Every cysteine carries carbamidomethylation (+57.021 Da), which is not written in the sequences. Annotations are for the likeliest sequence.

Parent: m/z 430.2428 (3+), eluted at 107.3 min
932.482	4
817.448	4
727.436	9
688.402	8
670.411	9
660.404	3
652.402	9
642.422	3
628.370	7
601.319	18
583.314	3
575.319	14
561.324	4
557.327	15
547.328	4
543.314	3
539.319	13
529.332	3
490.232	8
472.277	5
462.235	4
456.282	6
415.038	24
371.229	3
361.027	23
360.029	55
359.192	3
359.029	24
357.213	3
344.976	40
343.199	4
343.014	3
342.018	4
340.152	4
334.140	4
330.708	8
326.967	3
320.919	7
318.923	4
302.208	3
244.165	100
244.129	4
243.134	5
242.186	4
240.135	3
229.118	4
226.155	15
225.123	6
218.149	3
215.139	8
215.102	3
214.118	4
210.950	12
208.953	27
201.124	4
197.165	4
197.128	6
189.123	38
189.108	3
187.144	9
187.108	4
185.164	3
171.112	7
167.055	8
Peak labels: y(2) +PK 244.165, y(3) +D 359.192, y(4) +I 472.277, y(5) +E 601.319, b(2) +LK 242.186, b(3) +E 371.229, b(5) +FG 575.319, b(6) +I 688.402, b(7) +E 817.448, y(2)-H2O 226.155, y(5)-H2O 583.314, a(5) 547.328, a(6) 660.404, internal EFG 334.140, internal KEFG 462.235
Best hit: LKEFGIEIDPK
Confidence: 99%
Molecular formula: C60H97N13O18
Calculated monoisotopic mass: 1287.7075 Da
Error: -0.7 ppm
Matched intensity: 29%
Backbone bonds with an ion: 7 of 10
Protein: (R)-citramalate synthase (cimA, O66682)
Protein positions: 344-354
Protein's organism: Aquifex aeolicus
Precursor neutral mass: 1287.707 Da
Order taken from the database: L1-K2, F4-G5, P10-K11

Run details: The material is from Aquifex aeolicus. The peptides come from proteins digested with trypsin. MS instrument: Q Exactive | fragmentation: HCD.